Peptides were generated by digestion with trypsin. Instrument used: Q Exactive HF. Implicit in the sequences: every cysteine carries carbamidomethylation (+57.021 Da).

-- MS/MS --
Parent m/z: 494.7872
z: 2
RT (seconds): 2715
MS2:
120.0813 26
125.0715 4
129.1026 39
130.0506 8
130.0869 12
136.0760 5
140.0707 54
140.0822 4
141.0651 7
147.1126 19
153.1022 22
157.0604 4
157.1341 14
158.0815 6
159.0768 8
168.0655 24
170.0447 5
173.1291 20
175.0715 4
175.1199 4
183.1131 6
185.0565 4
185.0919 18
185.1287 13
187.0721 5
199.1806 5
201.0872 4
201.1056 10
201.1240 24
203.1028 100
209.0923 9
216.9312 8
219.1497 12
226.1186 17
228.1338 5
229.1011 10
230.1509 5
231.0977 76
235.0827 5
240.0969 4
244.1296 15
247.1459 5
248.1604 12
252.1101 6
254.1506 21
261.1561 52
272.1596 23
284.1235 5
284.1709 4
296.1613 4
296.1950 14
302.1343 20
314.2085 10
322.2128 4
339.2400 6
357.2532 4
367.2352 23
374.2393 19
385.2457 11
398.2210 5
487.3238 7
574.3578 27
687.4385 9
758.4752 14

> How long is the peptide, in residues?
9 amino acid residues.

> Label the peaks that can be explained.
| m/z | ion |
|---|---|
| 147.11 | y1 +K |
| 261.16 | y2 +N |
| 374.24 | y3 +I |
| 487.32 | y4 +L |
| 574.36 | y5 +S |
| 687.44 | y6 +I |
| 758.48 | y7 +A |
| 231.10 | b2 +TE |
| 302.13 | b3 +A |
| 129.10 | y1-H2O |
| 130.09 | y1-NH3 |
| 244.13 | y2-NH3 |
| 284.12 | b3-H2O |
| 203.10 | a2 |
| 254.15 | int AIS-H2O |
| 272.16 | int AIS |
| 296.20 | int ISL-H2O |
| 314.21 | int ISL |
| 385.25 | int AISL |

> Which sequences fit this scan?
TEAISLINK (0.99)

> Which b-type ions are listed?
b2 and b3.